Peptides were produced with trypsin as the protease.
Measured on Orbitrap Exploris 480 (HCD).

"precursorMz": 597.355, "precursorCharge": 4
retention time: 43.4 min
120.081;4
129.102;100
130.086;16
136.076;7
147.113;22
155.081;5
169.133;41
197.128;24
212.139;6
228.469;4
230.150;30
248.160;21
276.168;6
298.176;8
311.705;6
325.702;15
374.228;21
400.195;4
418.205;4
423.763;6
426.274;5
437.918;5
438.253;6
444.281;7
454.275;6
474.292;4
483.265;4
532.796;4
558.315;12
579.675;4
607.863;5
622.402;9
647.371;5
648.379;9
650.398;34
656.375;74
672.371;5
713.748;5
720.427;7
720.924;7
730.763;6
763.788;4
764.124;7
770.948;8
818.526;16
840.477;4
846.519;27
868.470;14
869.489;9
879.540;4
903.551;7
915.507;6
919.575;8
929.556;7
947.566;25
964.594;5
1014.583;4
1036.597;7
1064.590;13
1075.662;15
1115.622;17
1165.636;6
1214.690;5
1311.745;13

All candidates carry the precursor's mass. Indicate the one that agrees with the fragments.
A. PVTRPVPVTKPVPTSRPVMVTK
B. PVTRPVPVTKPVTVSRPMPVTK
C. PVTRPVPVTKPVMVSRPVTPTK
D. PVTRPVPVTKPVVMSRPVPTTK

Select B (PVTRPVPVTKPVTVSRPMPVTK). b and y ion matches: 26 for A, 31 for B, 26 for C and 26 for D.

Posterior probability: 99%
What each peak is: 129.102 [y1-H2O] | 130.086 [y1-NH3] | 147.113 [y1] | 169.133 [a2] | 197.128 [b2] | 230.150 [y2-H2O] | 248.160 [y2] | 276.168 [b5++] | 298.176 [b3] | 325.702 [b6++] | 374.228 [b7++] | 423.763 [b8++] | 426.274 [y4-H2O] | 437.918 [y12+++] | 438.253 [y12+++ M+1] | 444.281 [y4] | 454.275 [b4] | 474.292 [b9++] | 558.315 [y10++] | 579.675 [y16+++] | 622.402 [a6] | 647.371 [y12-H2O++] | 648.379 [b18+++] | 650.398 [b6] | 656.375 [y12++] | 672.371 [y6] | 713.748 [b20+++] | 720.427 [y13++] | 720.924 [y13++ M+1] | 730.763 [y20+++] | 763.788 [y21+++] | 764.124 [y21+++ M+1] | 770.948 [y14++] | 818.526 [a8] | 846.519 [b8] | 915.507 [y8] | 919.575 [a9] | 929.556 [b9-H2O] | 947.566 [b9] | 1014.583 [y9] | 1036.597 [y19-NH3++] | 1075.662 [b10] | 1115.622 [y10] | 1214.690 [y11] | 1311.745 [y12]